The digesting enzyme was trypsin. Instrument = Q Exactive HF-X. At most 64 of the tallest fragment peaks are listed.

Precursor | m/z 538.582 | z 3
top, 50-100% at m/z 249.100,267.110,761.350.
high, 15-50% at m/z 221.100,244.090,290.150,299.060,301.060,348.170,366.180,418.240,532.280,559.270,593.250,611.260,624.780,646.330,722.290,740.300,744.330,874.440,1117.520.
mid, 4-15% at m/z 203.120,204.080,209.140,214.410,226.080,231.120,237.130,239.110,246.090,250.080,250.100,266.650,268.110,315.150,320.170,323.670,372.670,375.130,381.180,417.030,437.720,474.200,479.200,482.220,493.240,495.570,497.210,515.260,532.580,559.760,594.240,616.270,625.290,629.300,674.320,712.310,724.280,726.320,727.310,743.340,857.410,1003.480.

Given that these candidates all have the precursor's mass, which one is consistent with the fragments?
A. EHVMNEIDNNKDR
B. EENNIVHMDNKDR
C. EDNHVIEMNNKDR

A, peptide EHVMNEIDNNKDR. Counting the matched b and y ions gives 20 for A, 4 for B and 6 for C.

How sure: very strong, 99%
Peaks accounted for: 249.10 is b2-H2O+ | 761.35 is y6+ | 267.11 is b2+ | 646.33 is y5+ | 348.17 is b3-H2O+ | 366.18 is b3+ | 744.33 is y6-NH3+ | 722.29 is b6-H2O+ | 874.44 is y7+ | 624.78 is y10++ | 740.30 is b6+ | 532.28 is y4+ | 611.26 is b5+ | 418.24 is y3+ | 559.27 is y9++ | 290.15 is y2+ | 593.25 is b5-H2O+ | 1117.52 is y9+ | 629.30 is y5-NH3+ | 375.13 is int. MNE | 1003.48 is y8+ | 323.67 is y5++ | 674.32 is y11++ | 381.18 is y6++ | 246.09 is int. MN | 495.57 is y12+++ | 743.34 is y6-H2O+ | 497.21 is b4+ | 239.11 is a2+ | 479.20 is b4-H2O+ | 437.72 is y7++ | 616.27 is y10-NH3++ | 532.58 is parent-H2O+++ | 594.24 is b5-NH3+ | 515.26 is y4-NH3+ | 857.41 is y7-NH3+ | 493.24 is y8-H2O++ | 315.15 is y5-NH3++ | 482.22 is int. HVMN | 266.65 is y4++ | 474.20 is int. VMNE | 712.31 is a6+ | 372.67 is y6-NH3++